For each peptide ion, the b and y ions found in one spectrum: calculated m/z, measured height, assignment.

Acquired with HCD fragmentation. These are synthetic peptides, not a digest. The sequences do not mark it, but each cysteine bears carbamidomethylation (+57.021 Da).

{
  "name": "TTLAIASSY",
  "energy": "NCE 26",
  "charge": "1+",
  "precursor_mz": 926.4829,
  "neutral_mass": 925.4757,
  "peaks": [[182.081, 15, "y1"], [203.103, 24, "b2"], [269.113, 38, "y2"], [316.187, 149, "b3"], [356.145, 69, "y3"], [387.224, 1000, "b4"], [427.182, 51, "y4"], [500.308, 444, "b5"], [540.266, 147, "y5"], [571.345, 267, "b6"], [611.304, 50, "y6"], [658.377, 86, "b7"], [724.388, 25, "y7"], [745.409, 35, "b8"]]
}

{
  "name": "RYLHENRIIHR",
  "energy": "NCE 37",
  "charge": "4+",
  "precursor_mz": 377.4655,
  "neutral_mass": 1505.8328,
  "peaks": [[156.593, 20, "y2^2"], [175.119, 1000, "y1"], [217.132, 22, "b3^2"], [285.661, 81, "b4^2"], [312.178, 400, "y2"], [313.182, 53, "y7^3"], [320.172, 844, "b2"], [323.839, 126, "b7^3"], [347.727, 32, "y5^2"], [350.182, 76, "b5^2"], [358.869, 112, "y8^3"], [361.533, 13, "b8^3"], [404.749, 366, "y6^2"], [407.204, 69, "b6^2"], [425.262, 338, "y3"], [433.256, 860, "b3"], [469.270, 543, "y7^2"], [485.254, 268, "b7^2"], [537.799, 243, "y8^2"], [538.346, 170, "y4"], [541.796, 78, "b8^2"], [570.315, 139, "b4"], [594.341, 41, "y9^2"], [675.873, 11, "y10^2"], [699.357, 39, "b5"], [813.400, 40, "b6"]]
}

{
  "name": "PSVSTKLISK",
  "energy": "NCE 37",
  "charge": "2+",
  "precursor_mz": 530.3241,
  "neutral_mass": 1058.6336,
  "peaks": [[147.113, 315, "y1"], [185.092, 1000, "b2"], [234.145, 702, "y2"], [284.160, 162, "b3"], [347.229, 171, "y3"], [371.193, 96, "b4"], [388.747, 98, "y7^2"], [438.282, 64, "y8^2"], [460.313, 301, "y4"], [481.798, 161, "y9^2"], [588.408, 178, "y5"], [600.335, 157, "b6"], [689.456, 223, "y6"], [713.419, 177, "b7"], [776.488, 839, "y7"], [826.503, 90, "b8"], [875.556, 440, "y8"], [913.535, 37, "b9"], [962.588, 501, "y9"]]
}

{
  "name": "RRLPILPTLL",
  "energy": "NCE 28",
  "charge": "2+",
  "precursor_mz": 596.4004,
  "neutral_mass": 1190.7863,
  "peaks": [[132.102, 111, "y1"], [245.186, 414, "y2"], [313.210, 56, "b2"], [318.719, 111, "b5^2"], [346.234, 49, "y3"], [375.261, 550, "b6^2"], [423.787, 360, "b7^2"], [426.294, 145, "b3"], [443.286, 799, "y4"], [474.311, 918, "b8^2"], [530.853, 1000, "b9^2"], [556.370, 149, "y5"], [636.430, 123, "b5"], [749.514, 582, "b6"], [766.507, 90, "y7"], [879.591, 43, "y8"], [1035.693, 44, "y9"]]
}

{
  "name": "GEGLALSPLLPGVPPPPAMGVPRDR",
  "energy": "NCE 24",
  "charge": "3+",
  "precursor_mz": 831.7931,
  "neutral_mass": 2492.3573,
  "peaks": [[175.119, 65, "y1"], [187.071, 27, "b2"], [244.093, 74, "b3"], [357.177, 58, "b4"], [415.719, 11, "y7^2"], [428.214, 96, "b5"], [548.290, 32, "y10^2"], [596.816, 14, "y11^2"], [628.330, 157, "b7"], [645.343, 355, "y12^2"], [694.877, 24, "y13^2"], [723.388, 20, "y14^2"], [725.383, 17, "b8"], [771.914, 818, "y15^2"], [828.456, 86, "y16^2"], [838.467, 43, "b9"], [884.998, 41, "y17^2"], [933.525, 1000, "y18^2"], [951.551, 125, "b10"], [977.041, 664, "y19^2"], [1033.583, 289, "y20^2"], [1069.101, 227, "y21^2"], [1095.573, 13, "y10"], [1125.643, 22, "y22^2"], [1154.154, 28, "y23^2"], [1204.694, 70, "b13"]]
}